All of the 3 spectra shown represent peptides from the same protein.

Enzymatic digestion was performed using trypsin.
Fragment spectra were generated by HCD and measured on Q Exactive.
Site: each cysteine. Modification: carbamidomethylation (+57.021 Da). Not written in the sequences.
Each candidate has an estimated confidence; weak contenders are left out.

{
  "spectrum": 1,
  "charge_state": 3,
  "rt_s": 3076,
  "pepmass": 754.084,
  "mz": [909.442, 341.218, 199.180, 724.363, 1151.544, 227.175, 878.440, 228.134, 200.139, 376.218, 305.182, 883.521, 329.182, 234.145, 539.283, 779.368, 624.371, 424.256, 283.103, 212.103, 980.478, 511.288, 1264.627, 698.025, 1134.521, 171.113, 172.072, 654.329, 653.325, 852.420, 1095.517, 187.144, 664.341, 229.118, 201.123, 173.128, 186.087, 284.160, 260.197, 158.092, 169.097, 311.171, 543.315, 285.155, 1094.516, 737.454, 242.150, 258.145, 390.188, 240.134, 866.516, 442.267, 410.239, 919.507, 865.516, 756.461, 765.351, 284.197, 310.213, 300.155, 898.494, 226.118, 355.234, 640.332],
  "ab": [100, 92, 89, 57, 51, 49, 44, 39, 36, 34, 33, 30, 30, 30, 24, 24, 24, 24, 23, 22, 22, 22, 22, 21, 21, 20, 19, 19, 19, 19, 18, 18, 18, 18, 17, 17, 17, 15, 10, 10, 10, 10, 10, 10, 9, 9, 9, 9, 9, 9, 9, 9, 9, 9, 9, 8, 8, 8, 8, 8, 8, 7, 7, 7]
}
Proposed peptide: IINITSIAGIIGNAGQANYAASK, probability 99%
Fragment assignments: internal NA-CO (158.09) | internal GI (171.11) | internal GN (172.07) | internal SI-CO (173.13) | internal NA (186.09) | a2 (199.18) | internal IN-CO (200.14) | internal SI (201.12) | b2 (227.18) | internal IN (228.13) | y2 (234.15) | internal IAG (242.15) | internal GII (284.20) | internal IGN (285.16) | y3 (305.18) | internal NIT-H2O (311.17) | internal NIT (329.18) | b3 (341.22) | internal IAGI (355.23) | y4 (376.22) | internal INIT (442.27) | y5 (539.28) | b6-H2O (624.37) | y6 (653.33) | y7 (724.36) | b7-H2O (737.45) | y8 (852.42) | b9-H2O (865.52) | b9-H2O isotope (866.52) | b9 (883.52) | y9 (909.44) | y10 (980.48) | y11 (1094.52) | y12-NH3 (1134.52) | y12 (1151.54) | y13 (1264.63)

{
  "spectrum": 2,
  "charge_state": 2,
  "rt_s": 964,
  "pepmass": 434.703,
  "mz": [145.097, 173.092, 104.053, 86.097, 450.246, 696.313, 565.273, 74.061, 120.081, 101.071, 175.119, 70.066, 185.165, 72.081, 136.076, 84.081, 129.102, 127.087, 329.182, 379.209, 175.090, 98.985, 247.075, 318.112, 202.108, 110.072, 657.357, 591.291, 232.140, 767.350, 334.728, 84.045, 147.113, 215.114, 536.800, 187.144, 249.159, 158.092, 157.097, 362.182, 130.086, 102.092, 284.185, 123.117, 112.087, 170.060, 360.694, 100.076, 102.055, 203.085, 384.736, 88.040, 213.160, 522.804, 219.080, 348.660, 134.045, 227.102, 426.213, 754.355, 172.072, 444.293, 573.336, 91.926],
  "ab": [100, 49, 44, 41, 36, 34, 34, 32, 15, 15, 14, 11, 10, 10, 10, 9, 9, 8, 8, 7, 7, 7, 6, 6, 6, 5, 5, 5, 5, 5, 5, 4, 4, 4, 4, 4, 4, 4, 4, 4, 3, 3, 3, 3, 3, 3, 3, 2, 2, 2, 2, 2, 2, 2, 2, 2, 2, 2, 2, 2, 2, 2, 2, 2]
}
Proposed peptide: TAMDAFGR, probability 99%
Fragment assignments: a1 (74.06) | imm. D (88.04) | imm. M (104.05) | imm. R-NH3 (112.09) | imm. F (120.08) | a2 (145.10) | y1-NH3 (158.09) | b2 (173.09) | internal AM-CO (175.09) | y1 (175.12) | internal AM (203.09) | y2-NH3 (215.11) | internal MD-CO (219.08) | y2 (232.14) | internal MD (247.08) | internal AMD (318.11) | y6 2+ (348.66) | y3-NH3 (362.18) | y3 (379.21) | y4 (450.25) | y5 (565.27) | y6 (696.31) | y7 (767.35)

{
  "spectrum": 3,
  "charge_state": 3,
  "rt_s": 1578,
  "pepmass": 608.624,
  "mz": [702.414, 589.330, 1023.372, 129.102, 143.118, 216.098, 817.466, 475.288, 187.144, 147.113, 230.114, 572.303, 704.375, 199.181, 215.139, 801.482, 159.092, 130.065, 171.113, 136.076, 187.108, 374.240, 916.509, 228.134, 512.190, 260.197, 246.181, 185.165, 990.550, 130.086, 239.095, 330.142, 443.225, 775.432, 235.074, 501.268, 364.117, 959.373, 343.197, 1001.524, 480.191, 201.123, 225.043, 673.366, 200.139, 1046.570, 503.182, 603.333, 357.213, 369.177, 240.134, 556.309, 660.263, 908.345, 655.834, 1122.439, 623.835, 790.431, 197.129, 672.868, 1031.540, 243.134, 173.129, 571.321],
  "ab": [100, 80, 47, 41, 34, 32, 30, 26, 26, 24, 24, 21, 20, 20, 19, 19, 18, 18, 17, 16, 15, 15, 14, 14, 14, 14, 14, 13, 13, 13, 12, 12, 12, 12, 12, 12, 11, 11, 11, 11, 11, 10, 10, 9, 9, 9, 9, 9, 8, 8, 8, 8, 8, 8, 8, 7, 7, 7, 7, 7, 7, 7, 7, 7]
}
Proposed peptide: M(ox)SEKDWDDVLNTNLK, probability 99%
Fragment assignments: y1-H2O (129.10) | y1-NH3 (130.09) | y1 (147.11) | imm. W (159.09) | internal LN-CO (200.14) | internal NT (216.10) | internal LN (228.13) | b2 (235.07) | y2 (260.20) | internal NTN (330.14) | y6-NH3 2+ (343.20) | y3-NH3 (357.21) | b3 (364.12) | y3 (374.24) | internal LNTN (443.23) | y4 (475.29) | b8-H2O 2+ (503.18) | b8 2+ (512.19) | y5-H2O (571.32) | y5-NH3 (572.30) | y5 (589.33) | y6 (702.41) | y7 (801.48) | b7 (908.35) | y8 (916.51) | b8-CH4SO (959.37) | b8 (1023.37) | y9 (1031.54) | b9 (1122.44)

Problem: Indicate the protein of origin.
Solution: 3-oxoacyl-[acyl-carrier-protein] reductase (Cthe_0934, A3DDY9, Acetivibrio thermocellus).

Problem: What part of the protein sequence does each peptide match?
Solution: TAMDAFGR (76-83), MSEKDWDDVLNTNLK (102-116), IINITSIAGIIGNAGQANYAASK (137-159).

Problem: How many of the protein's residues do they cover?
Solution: The peptides include 46 of the 247 residues of the protein (19%).